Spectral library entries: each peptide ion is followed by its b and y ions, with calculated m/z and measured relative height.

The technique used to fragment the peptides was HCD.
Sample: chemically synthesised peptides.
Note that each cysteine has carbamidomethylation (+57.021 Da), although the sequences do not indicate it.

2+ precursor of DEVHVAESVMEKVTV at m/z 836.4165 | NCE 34
110.071	58	imm. H
118.086	3	y1
219.134	18	y2
245.077	31	b2
318.202	2	y3
344.145	5	b3
434.196	2	b8(2+)
446.297	13	y4
481.204	100	b4
483.730	1	b9(2+)
546.784	5	y10(2+)
575.340	4	y5
580.273	58	b5
596.318	1	y11(2+)
651.310	23	b6
664.848	4	y12(2+)
706.380	4	y6
727.353	15	b13(2+)
777.877	4	b14(2+)
780.352	21	b7
867.384	14	b8
892.481	1	y8
966.453	11	b9
1092.561	6	y10
1097.493	14	b10
1191.629	2	y11
1226.536	19	b11
1354.631	2	b12

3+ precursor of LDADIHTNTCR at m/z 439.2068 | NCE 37
175.119	18	y1
229.118	12	b2
335.150	6	y2
394.677	40	y6(2+)
415.182	2	b4
436.197	10	y3
451.219	4	y7(2+)
508.733	3	y8(2+)
544.251	2	y9(2+)
550.240	31	y4
601.765	1	y10(2+)
651.288	100	y5
788.347	51	y6
901.431	5	y7
1016.458	3	y8

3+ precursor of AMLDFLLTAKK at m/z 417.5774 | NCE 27
147.113	15	y1
203.085	42	b2
224.150	4	y4(2+)
275.208	15	y2
280.692	5	y5(2+)
316.169	3	b3
337.234	3	y6(2+)
346.245	19	y3
410.768	34	y7(2+)
431.196	6	b4
447.293	75	y4
468.282	38	y8(2+)
524.824	100	y9(2+)
560.377	88	y5
578.264	11	b5
590.344	24	y10(2+)
673.461	51	y6
691.348	4	b6
820.529	54	y7
935.556	58	y8
1048.640	6	y9

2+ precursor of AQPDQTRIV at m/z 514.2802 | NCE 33
200.103	24	b2
387.271	1	y3
414.732	39	y7(2+)
488.319	5	y4
616.378	22	y5
731.405	18	y6
828.457	100	y7

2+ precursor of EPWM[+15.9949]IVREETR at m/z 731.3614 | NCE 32
175.119	35	y1
276.167	76	y2
405.209	7	y3
451.756	3	y7(2+)
534.252	5	y4
618.314	3	y9(2+)
666.840	55	y10(2+)
690.353	100	y5
789.421	2	y6
1057.514	4	b8
1186.556	16	b9

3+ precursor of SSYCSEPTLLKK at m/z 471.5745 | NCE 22
147.113	2	y1
175.071	24	b2
275.208	2	y2
338.135	2	b3
350.242	20	y6(2+)
388.292	3	y3
458.279	9	y8(2+)
498.165	3	b4
501.376	3	y4
538.294	39	y9(2+)
585.197	1	b5
602.424	2	y5
619.826	100	y10(2+)
663.342	20	y11(2+)
699.476	17	y6
714.240	2	b6
828.519	1	y7
915.551	6	y8